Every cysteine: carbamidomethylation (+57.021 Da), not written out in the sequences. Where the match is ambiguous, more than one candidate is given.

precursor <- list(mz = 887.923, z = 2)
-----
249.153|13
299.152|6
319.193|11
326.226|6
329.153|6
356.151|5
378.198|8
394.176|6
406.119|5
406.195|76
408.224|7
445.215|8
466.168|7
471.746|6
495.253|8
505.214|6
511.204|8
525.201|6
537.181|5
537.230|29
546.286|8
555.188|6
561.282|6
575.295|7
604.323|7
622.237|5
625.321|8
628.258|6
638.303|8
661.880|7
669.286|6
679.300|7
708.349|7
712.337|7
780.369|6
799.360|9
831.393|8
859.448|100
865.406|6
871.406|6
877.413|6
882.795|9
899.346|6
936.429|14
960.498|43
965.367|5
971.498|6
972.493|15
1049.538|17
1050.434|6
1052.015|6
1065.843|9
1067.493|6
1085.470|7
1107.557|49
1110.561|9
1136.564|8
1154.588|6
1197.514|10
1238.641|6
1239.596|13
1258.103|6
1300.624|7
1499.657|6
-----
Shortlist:
  YLEMMFTPTGAVMGAR (probable)
Chemical formula: C78H123N19O22S3 | Monoisotopic mass: 1773.8252 Da | Bond coverage: 6 of 15 | Protein: Myosin-IIIb (Myo3b, Q1EG27) | Protein positions: 483-498
Identified fragments:
-----
249.153|13 (unassigned)
299.152|6 (unassigned)
319.193|11 (unassigned)
326.226|6 (unassigned)
329.153|6 (unassigned)
356.151|5 (unassigned)
378.198|8 (a3)
394.176|6 (unassigned)
406.119|5 (unassigned)
406.195|76 (b3)
408.224|7 (unassigned)
445.215|8 (unassigned)
466.168|7 (unassigned)
471.746|6 (y10-H2O 2+)
495.253|8 (unassigned)
505.214|6 (int(LEMM))
511.204|8 (int(MMFT))
525.201|6 (unassigned)
537.181|5 (unassigned)
537.230|29 (b4)
546.286|8 (unassigned)
555.188|6 (unassigned)
561.282|6 (unassigned)
575.295|7 (unassigned)
604.323|7 (y6)
622.237|5 (unassigned)
625.321|8 (unassigned)
628.258|6 (unassigned)
638.303|8 (unassigned)
661.880|7 (unassigned)
669.286|6 (unassigned)
679.300|7 (unassigned)
708.349|7 (unassigned)
712.337|7 (unassigned)
780.369|6 (unassigned)
799.360|9 (unassigned)
831.393|8 (unassigned)
859.448|100 (y9)
865.406|6 (unassigned)
871.406|6 (unassigned)
877.413|6 (unassigned)
882.795|9 (unassigned)
899.346|6 (unassigned)
936.429|14 (unassigned)
960.498|43 (y10)
965.367|5 (unassigned)
971.498|6 (unassigned)
972.493|15 (unassigned)
1049.538|17 (unassigned)
1050.434|6 (unassigned)
1052.015|6 (unassigned)
1065.843|9 (unassigned)
1067.493|6 (unassigned)
1085.470|7 (unassigned)
1107.557|49 (y11)
1110.561|9 (unassigned)
1136.564|8 (unassigned)
1154.588|6 (unassigned)
1197.514|10 (unassigned)
1238.641|6 (unassigned)
1239.596|13 (unassigned)
1258.103|6 (unassigned)
1300.624|7 (unassigned)
1499.657|6 (unassigned)
-----

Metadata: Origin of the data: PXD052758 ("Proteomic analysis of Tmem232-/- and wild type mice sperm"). This sample is of Mus musculus origin. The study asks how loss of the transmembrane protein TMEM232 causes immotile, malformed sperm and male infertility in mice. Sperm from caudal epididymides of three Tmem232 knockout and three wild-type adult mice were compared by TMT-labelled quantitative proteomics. Sample details: material: sperm from caudal epididymis; time: 8 weeks old; multiplexed genotypes: Tmem232 knockout and wild type. The peptides result from digestion with trypsin. Note that the instrument was timsTOF Pro. The software merged each recognised isotope cluster into one peak at charge 1.